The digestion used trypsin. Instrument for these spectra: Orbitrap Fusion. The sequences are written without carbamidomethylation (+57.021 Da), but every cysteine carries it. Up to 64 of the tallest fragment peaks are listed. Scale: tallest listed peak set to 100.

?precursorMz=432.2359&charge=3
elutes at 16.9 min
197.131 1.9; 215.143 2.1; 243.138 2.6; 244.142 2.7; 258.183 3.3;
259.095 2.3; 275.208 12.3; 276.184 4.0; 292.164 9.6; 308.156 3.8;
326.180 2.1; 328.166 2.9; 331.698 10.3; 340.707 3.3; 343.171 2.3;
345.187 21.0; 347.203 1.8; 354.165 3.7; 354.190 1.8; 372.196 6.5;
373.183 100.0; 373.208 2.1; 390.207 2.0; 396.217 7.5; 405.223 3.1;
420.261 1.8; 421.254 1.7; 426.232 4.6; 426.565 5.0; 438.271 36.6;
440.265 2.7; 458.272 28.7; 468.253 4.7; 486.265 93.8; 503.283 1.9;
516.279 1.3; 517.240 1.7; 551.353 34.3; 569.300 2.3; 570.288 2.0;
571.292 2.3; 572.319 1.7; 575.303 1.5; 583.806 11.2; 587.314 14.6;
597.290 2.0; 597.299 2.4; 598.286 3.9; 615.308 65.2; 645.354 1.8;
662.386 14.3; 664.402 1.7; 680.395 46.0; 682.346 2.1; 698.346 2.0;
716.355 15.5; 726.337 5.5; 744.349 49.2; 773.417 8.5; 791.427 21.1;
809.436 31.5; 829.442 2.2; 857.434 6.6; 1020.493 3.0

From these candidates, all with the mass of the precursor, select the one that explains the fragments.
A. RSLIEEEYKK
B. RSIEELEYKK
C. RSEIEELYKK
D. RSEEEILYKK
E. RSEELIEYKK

C, peptide RSEIEELYKK.

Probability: 99%
Ions assigned: y(2) (275.21), y(3) (438.27), y(4) (551.35), y(4)++ (276.18), y(5) (680.40), y(5)++ (340.71), y(6) (809.44), y(6)++ (405.22), b(2) (244.14), b(3) (373.18), b(4) (486.27), b(5) (615.31), b(5)++ (308.16), b(6) (744.35), b(7) (857.43), b(8) (1020.49), y(2)-NH3 (258.18), y(3)-H2O (420.26), y(5)-H2O (662.39), y(5)-H2O++ (331.70), y(6)-H2O (791.43), y(6)-H2O++ (396.22), b(4)-H2O (468.25), b(5)-H2O (597.30), b(5)-NH3 (598.29), b(6)-H2O (726.34), a(3) (345.19), a(4) (458.27), a(5) (587.31), a(6) (716.36), a(7) (829.44), prec-H2O+++ (426.23), prec-NH3+++ (426.57), internal-YK (292.16)